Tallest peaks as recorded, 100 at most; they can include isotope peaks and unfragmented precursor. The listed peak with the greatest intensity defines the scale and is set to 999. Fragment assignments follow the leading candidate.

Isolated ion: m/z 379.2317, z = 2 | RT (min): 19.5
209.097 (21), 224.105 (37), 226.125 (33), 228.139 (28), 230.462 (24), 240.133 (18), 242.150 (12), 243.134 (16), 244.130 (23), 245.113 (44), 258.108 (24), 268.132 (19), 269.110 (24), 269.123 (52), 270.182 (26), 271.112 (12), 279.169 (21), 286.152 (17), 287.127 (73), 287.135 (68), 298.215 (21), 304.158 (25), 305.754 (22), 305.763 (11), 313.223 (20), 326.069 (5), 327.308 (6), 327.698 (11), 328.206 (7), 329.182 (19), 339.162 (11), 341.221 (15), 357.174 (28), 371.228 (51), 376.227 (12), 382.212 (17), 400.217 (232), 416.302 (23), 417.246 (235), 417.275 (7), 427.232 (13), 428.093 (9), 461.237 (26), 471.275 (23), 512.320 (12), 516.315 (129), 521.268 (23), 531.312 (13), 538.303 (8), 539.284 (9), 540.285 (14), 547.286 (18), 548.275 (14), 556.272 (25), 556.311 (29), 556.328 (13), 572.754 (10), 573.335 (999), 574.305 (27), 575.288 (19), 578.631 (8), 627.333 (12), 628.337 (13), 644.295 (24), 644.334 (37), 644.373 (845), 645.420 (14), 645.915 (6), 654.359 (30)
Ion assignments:
  242.150 b3
  243.134 int(IE)
  270.182 int(GVI)
  286.152 y2-18
  287.135 y2-17
  313.223 a4
  341.221 b4
  400.217 y3-17
  417.246 y3
  516.315 y4
  556.311 y5-17
  573.335 y5
  644.373 y6
Sequence: LAGVIER, almost certain, 99%
Calculated mass: 756.4494 Da
Error: -0.7 ppm
Intensity explained: 70%
Backbone bonds with an ion: 4 of 6
Protein's organism: Caulobacter vibrioides
Observed mass: 756.449 Da
Order not shown by the fragments: I5-R7

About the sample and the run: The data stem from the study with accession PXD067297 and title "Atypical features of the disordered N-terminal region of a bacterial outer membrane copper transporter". Sample from Caulobacter vibrioides NA1000. Sample details: strain: NA1000; medium: PYE. Protease for the digest: trypsin. Measurements were performed with timsTOF Pro as the instrument.